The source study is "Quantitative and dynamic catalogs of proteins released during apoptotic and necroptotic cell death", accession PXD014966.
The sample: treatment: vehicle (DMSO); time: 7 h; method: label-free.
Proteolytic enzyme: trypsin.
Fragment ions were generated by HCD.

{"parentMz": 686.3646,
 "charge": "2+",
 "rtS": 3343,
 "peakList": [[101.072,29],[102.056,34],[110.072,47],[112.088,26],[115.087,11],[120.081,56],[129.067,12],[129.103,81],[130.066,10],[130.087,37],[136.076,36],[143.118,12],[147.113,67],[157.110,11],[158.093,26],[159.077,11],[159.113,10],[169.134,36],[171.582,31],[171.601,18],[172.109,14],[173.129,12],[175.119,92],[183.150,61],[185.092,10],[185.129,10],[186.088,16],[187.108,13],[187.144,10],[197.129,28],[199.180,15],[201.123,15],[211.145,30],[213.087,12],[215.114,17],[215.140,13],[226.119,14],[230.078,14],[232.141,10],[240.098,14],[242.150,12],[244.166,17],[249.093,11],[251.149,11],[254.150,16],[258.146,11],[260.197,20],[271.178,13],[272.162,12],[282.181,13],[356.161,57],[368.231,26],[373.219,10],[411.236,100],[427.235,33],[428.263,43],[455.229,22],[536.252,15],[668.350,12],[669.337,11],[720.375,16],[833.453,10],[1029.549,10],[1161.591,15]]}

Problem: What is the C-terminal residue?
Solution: That is lysine (K).

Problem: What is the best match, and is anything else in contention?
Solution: PLAEQIAITAGC(cam)K
Assignment confidence: highly likely

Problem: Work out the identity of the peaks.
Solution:
| m/z | ion |
|---|---|
| 101.072 | immonium Q |
| 102.056 | immonium E |
| 129.103 | y1-H2O+ |
| 130.087 | y1-NH3+ |
| 147.113 | y1+ |
| 183.150 | a2+ |
| 211.145 | b2+ |
| 282.181 | b3+ |
| 536.252 | y5+ |
| 720.375 | y7+ |
| 833.453 | y8+ |
| 1161.591 | y11+ |

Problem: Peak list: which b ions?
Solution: b2 and b3.

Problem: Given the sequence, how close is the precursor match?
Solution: The expected m/z is 686.3687, making the error -5.9 ppm.

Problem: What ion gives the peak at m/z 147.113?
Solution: m/z 147.113 is labelled y1+, which refers to the last residue (K), charge 1+.

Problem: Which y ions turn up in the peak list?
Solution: y1, y5, y7, y8 and y11.